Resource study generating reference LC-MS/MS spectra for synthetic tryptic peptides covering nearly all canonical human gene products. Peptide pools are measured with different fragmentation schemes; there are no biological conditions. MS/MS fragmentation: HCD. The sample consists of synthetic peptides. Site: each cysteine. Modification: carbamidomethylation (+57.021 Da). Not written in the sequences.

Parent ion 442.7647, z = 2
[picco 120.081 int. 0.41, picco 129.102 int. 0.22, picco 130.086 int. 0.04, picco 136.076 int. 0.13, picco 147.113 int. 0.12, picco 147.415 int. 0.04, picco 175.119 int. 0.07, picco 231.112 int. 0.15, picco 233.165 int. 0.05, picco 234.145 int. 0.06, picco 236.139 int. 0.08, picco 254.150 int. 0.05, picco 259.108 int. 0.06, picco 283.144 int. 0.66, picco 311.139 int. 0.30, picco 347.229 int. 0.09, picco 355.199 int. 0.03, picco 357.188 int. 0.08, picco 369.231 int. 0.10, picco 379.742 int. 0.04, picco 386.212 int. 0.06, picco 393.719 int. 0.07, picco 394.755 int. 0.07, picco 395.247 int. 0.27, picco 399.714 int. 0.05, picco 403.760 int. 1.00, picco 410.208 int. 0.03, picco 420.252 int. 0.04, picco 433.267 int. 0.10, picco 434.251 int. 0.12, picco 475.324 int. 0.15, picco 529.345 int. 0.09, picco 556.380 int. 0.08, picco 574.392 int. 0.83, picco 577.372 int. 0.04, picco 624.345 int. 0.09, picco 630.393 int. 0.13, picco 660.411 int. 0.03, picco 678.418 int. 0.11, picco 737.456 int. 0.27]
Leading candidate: FYVKLSK
Conf.: 0.99
Competing matches: none found
Modifications: none | Calculated monoisotopic mass: 883.5167 Da | Observed mass: 883.515 Da
Peak identities:
[picco 120.081 int. 0.41 "immonium F", picco 129.102 int. 0.22 "y1-H2O+", picco 130.086 int. 0.04 "y1-NH3+", picco 136.076 int. 0.13 "immonium Y", picco 147.113 int. 0.12 "y1+", picco 147.415 int. 0.04 "none", picco 175.119 int. 0.07 "none", picco 231.112 int. 0.15 "none", picco 233.165 int. 0.05 "none", picco 234.145 int. 0.06 "y2+", picco 236.139 int. 0.08 "none", picco 254.150 int. 0.05 "none", picco 259.108 int. 0.06 "none", picco 283.144 int. 0.66 "a2+", picco 311.139 int. 0.30 "b2+", picco 347.229 int. 0.09 "y3+", picco 355.199 int. 0.03 "none", picco 357.188 int. 0.08 "none", picco 369.231 int. 0.10 "y6++", picco 379.742 int. 0.04 "none", picco 386.212 int. 0.06 "none", picco 393.719 int. 0.07 "none", picco 394.755 int. 0.07 "none", picco 395.247 int. 0.27 "none", picco 399.714 int. 0.05 "none", picco 403.760 int. 1.00 "none", picco 410.208 int. 0.03 "b3+", picco 420.252 int. 0.04 "none", picco 433.267 int. 0.10 "none", picco 434.251 int. 0.12 "precursor-NH3++", picco 475.324 int. 0.15 "y4+", picco 529.345 int. 0.09 "none", picco 556.380 int. 0.08 "y5-H2O+", picco 574.392 int. 0.83 "y5+", picco 577.372 int. 0.04 "none", picco 624.345 int. 0.09 "none", picco 630.393 int. 0.13 "none", picco 660.411 int. 0.03 "none", picco 678.418 int. 0.11 "none", picco 737.456 int. 0.27 "y6+"]